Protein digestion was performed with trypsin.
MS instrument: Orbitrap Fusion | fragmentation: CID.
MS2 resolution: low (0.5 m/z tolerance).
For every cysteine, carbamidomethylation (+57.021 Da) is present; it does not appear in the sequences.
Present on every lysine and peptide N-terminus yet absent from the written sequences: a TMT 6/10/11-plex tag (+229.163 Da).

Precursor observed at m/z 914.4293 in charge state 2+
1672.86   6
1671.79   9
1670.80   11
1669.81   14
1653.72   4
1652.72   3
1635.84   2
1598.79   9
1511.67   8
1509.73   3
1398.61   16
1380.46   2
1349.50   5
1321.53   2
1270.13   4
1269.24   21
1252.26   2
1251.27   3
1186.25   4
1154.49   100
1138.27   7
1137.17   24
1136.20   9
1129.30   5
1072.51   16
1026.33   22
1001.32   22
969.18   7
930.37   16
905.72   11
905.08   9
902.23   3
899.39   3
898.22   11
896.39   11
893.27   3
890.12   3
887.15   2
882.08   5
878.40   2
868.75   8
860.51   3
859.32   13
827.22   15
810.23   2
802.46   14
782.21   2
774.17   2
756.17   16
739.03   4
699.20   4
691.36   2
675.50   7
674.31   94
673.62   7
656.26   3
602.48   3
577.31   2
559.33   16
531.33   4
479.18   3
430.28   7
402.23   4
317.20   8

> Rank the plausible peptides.
SIEDQGAAAGGYCGSR
ID confidence: 99%

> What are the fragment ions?
1154.49 = y12; 674.31 = b4; 1001.32 = b8; 1026.33 = y11; 1269.24 = y13; 930.37 = b7; 1072.51 = b9; 756.17 = y7; 559.33 = b3; 1398.61 = y14; 827.22 = y8; 802.46 = b5; 859.32 = b6; 898.22 = y9; 905.08 = precursor-H2O 2+; 1511.67 = y15; 317.20 = b1; 430.28 = b2; 675.50 = b4 isotope; 969.18 = y10; 1349.50 = b12; 699.20 = y6; 531.33 = a3; 1270.13 = y13 isotope; 1653.72 = b15; 402.23 = a2; 899.39 = y9 isotope; 656.26 = b4-H2O; 479.18 = y4; 1509.73 = b13; 860.51 = b6 isotope; 810.23 = y8-NH3; 1321.53 = a12; 1635.84 = b15-H2O; 1380.46 = y14-H2O

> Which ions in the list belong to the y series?
y4, y6, y7, y8, y9, y10, y11, y12, y13, y14 and y15.

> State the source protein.
Neutral amino acid transporter B(0) (SLC1A5, Q15758), residues 27 to 42.

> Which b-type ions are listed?
b1, b2, b3, b4, b5, b6, b7, b8, b9, b12, b13 and b15.